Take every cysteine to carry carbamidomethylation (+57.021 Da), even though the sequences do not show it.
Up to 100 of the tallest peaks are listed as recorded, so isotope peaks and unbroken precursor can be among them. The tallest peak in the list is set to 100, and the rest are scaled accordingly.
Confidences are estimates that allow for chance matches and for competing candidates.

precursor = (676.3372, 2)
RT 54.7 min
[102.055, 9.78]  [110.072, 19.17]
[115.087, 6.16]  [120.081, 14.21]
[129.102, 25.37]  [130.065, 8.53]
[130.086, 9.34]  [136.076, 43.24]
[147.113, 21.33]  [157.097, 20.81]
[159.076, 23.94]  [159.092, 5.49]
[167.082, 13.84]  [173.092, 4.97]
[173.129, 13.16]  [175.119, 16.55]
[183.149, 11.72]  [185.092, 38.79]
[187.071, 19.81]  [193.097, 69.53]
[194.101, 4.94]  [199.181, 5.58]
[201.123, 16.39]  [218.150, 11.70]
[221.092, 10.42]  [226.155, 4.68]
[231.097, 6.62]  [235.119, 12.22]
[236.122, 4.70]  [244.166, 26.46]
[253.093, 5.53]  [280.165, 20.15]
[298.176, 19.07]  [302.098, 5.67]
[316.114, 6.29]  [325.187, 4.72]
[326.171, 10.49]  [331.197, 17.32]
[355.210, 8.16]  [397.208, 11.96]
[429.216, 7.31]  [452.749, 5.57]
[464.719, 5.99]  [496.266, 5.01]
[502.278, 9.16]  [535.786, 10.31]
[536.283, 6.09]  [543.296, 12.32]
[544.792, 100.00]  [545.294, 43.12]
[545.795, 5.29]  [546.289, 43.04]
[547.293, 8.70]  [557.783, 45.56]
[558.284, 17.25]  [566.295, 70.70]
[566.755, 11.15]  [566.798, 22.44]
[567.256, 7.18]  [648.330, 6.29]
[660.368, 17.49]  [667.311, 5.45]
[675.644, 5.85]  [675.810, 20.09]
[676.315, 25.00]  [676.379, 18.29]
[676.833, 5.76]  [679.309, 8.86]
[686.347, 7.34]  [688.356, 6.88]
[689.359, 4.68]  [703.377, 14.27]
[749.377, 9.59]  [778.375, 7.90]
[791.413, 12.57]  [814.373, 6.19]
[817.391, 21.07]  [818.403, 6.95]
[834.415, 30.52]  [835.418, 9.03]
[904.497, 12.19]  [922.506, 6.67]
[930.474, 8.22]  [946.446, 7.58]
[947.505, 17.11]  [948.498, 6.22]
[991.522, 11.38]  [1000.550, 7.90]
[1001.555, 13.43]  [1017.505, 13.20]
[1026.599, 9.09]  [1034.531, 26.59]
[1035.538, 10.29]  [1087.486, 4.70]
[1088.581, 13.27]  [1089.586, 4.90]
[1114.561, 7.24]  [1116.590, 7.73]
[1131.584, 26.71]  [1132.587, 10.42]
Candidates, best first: {"GYPSLMRSQ(+0.98)SPK": "80%", "GYPSLMR(+0.98)SQSPK": "15%"}
Assignments, taking the likeliest candidate: [(129.102, "y1-H2O"), (130.086, "y1-NH3"), (136.076, "imm. Y"), (147.113, "y1"), (193.097, "a2"), (194.101, "a2 M+1"), (221.092, "b2"), (226.155, "y2-H2O"), (244.166, "y2"), (280.165, "internal-PSL-H2O"), (298.176, "internal-PSL"), (331.197, "y3"), (429.216, "internal-PSLM"), (557.783, "y10-NH3++"), (558.284, "y10-NH3++ M+1"), (566.295, "y10++"), (566.798, "y10++ M+1"), (686.347, "y6-NH3"), (703.377, "y6"), (817.391, "y7-NH3"), (834.415, "y7"), (835.418, "y7 M+1"), (930.474, "y8-NH3"), (947.505, "y8"), (1017.505, "y9-NH3"), (1034.531, "y9"), (1035.538, "y9 M+1"), (1114.561, "y10-NH3"), (1131.584, "y10"), (1132.587, "y10 M+1")]

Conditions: Species sampled: Homo sapiens. The proteins had been digested by trypsin. Fragmentation was done with HCD.